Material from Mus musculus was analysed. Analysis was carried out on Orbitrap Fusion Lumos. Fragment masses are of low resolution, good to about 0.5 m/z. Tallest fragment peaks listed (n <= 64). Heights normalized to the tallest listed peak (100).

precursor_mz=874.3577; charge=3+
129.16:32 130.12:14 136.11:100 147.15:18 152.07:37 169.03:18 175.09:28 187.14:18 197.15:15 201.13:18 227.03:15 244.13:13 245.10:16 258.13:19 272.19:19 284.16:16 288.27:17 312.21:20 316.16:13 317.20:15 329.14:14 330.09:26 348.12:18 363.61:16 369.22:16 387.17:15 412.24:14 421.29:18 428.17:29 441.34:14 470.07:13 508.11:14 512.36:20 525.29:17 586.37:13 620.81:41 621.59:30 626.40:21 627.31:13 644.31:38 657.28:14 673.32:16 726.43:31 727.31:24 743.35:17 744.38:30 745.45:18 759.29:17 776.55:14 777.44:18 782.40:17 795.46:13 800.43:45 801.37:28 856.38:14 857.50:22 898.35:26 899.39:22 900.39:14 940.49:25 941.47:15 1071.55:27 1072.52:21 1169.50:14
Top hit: KEDDS(ph)SVGVDGVDEAVPS(ph)AAQEEK
P(correct): 0.50
Close rivals: KEDDSS(ph)VGVDGVDEAVPS(ph)AAQEEK (0.50)
What each peak is for the first candidate: b8-H3PO4 800.43, b6-H3PO4 644.31, y1-H2O 129.16, y13^2 726.43, y7-H3PO4 744.38, b8-H3PO4 iso1 801.37, b11-H3PO4 1071.55, b8 898.35, y9-H3PO4 or y18^2 940.49, b11-H3PO4 iso1 1072.52, b2 258.13, b3^2 187.14, y7-H3PO4 iso1 745.45, y1 147.15, b7^2 or y8-H3PO4^2 421.29, b7-H3PO4 or b15-H3PO4^2 743.35, y3-H2O 387.17, b11 1169.50, y6-H2O 657.28